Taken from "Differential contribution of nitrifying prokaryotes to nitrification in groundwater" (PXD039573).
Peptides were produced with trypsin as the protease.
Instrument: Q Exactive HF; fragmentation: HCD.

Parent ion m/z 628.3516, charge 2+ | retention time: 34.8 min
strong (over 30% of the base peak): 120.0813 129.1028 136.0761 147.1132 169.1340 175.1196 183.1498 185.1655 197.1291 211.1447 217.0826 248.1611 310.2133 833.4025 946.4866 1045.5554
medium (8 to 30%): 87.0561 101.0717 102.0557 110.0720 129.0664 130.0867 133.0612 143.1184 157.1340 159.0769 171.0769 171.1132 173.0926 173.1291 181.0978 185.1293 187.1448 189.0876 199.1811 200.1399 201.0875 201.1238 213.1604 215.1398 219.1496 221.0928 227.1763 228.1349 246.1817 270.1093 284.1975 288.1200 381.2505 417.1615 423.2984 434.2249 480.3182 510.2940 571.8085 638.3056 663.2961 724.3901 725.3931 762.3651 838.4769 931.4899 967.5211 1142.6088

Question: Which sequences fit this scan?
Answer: IPVIAVNDADTK (99%)

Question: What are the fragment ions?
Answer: 147.1132 [y1] | 248.1611 [y2] | 434.2249 [y4] | 663.2961 [y6] | 762.3651 [y7] | 833.4025 [y8] | 946.4866 [y9] | 1045.5554 [y10] | 1142.6088 [y11] | 571.8085 [y11^2] | 211.1447 [b2] | 310.2133 [b3] | 423.2984 [b4] | 129.1028 [y1-H2O] | 130.0867 [y1-NH3] | 183.1498 [a2] | 270.1093 [internal ADT-H2O] | 284.1975 [internal VIA] | 288.1200 [internal ADT] | 381.2505 [internal PVIA] | 480.3182 [internal PVIAV] | 87.0561 [N immonium]

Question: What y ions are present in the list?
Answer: y1, y2, y4, y6, y7, y8, y9, y10 and y11.